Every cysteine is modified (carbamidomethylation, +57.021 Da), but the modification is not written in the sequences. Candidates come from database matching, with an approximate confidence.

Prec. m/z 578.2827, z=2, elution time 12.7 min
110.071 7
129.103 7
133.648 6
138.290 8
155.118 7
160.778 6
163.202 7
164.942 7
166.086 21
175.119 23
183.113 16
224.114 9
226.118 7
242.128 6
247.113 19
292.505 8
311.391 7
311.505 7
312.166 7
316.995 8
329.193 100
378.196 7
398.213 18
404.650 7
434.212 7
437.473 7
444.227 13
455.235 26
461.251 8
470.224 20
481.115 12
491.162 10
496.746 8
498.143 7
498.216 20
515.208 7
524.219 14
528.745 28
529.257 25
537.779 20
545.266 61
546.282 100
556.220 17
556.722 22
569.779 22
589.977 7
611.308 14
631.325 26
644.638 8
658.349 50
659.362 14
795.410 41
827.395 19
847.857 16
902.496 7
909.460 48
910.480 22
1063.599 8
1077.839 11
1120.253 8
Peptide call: VM(ox)NHITDGPR [0.99]
Modifications: oxidation on M2
Theoretical neutral mass: 1154.5502 Da
Explained intensity: 49%
Protein: E3 ubiquitin-protein ligase RNF213 (RNF213, Q63HN8)
Protein positions: 510-519
Measured neutral mass: 1154.551 Da
Stretches of unproven order: G8-P9
Ions assigned: 110.071 immonium H | 175.119 y1 | 183.113 b2-CH4SO | 247.113 b2 | 312.166 y3-NH3 | 329.193 y3 | 398.213 y7 2+ | 444.227 y4 | 455.235 y8 2+ | 470.224 a4 | 498.216 b4 | 528.745 y9 2+ | 545.266 y5 | 569.779 precursor-NH3 2+ | 611.308 b5 | 658.349 y6 | 795.410 y7 | 909.460 y8

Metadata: Organism(s): Homo sapiens. Digestion of the proteins employed trypsin. Tandem mass spectra were obtained by HCD.